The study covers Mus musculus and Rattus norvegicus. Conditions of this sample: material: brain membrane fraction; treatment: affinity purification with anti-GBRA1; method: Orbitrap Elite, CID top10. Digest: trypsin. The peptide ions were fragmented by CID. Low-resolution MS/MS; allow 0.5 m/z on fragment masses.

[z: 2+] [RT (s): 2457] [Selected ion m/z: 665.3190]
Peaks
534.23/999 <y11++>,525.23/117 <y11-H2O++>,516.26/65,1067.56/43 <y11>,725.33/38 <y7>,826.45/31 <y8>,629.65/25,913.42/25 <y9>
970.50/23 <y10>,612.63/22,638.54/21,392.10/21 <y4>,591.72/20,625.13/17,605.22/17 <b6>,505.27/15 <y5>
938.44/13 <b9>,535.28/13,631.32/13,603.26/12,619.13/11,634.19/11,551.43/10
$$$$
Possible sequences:
1) FDPGSTGYISTGK, confident, 99%
Elemental formula: C59H88N14O21
Matched intensity: 85%
Cleavages seen: 7 of 12
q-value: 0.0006